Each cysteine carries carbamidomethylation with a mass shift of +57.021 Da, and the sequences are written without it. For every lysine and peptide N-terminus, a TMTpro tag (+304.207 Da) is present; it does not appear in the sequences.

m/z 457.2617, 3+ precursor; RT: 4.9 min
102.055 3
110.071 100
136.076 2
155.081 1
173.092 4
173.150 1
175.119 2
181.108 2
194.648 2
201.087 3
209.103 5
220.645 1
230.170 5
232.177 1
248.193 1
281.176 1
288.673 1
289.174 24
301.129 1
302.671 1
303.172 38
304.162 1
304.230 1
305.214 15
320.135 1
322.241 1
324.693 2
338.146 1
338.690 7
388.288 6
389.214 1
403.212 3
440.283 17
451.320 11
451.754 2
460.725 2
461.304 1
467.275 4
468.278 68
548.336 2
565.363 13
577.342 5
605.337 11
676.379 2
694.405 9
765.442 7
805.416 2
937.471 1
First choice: YHAEGGK (high)
PTMs: only the fixed ones
Formula: C49[13C]14H98N12[15N]4O17
Precursor mass error: -1.0 ppm
Protein match: Epidermal growth factor receptor (Egfr, Q01279)
Location: 871-877
Peptide ends: one end was not made by the enzyme
Ions assigned: y1 451.320, y3 565.363, y4 694.405, y5 765.442, y6²⁺ 451.754, b1 468.278, b2 605.337, b2²⁺ 303.172, b3 676.379, b3²⁺ 338.690, b4 805.416, b4²⁺ 403.212, y3-NH3 548.336, a1 440.283, a2 577.342, internal AE-CO 173.092, internal HA-CO 181.108, internal AE 201.087, internal HA 209.103, internal HAE-H2O 320.135, internal HAE 338.146, imm(E) 102.055, imm(H) 110.071, imm(Y) 136.076, cleaved tag 305.214

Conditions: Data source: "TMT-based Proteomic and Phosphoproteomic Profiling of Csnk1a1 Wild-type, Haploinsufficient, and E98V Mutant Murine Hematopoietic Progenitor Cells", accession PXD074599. Sample origin: Mus musculus. Conditions of this sample: material: hematopoietic progenitor cells; extract: total proteome; mixed genotypes: Csnk1a1 wild type, heterozygous floxed, haploinsufficient, E98V mutant; fraction: 28. Protein cleavage by trypsin. These are HCD spectra acquired on Orbitrap Exploris 480.